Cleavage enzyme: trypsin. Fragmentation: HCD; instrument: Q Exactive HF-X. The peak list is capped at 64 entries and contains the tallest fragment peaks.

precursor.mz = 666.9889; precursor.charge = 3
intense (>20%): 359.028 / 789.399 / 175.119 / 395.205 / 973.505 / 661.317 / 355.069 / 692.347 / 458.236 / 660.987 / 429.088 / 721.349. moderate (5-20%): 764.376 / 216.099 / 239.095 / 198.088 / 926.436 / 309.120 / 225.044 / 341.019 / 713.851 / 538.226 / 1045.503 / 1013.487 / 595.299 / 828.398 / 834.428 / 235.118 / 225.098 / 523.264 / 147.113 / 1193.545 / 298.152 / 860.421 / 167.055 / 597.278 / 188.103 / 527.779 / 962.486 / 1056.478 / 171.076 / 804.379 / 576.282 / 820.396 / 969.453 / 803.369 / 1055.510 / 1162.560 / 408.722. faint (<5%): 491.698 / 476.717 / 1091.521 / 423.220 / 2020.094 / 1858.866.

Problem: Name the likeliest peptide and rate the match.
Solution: QSQQTLYHSHPPHPADR
Confidence: 0.99

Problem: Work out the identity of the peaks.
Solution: 175.119 y1, 188.103 a2, 198.088 b2-H2O, 216.099 b2, 225.098 internal HS, 235.118 internal HP, 298.152 y5 2+, 395.205 y7 2+, 458.236 y4, 595.299 y5, 597.278 b10-NH3 2+, 660.987 parent-H2O 3+, 661.317 parent-NH3 3+, 692.347 y6, 713.851 y12 2+, 764.376 y13 2+, 789.399 y7, 828.398 y14 2+, 969.453 b8-NH3, 1013.487 y9, 1056.478 b9-NH3, 1193.545 b10-NH3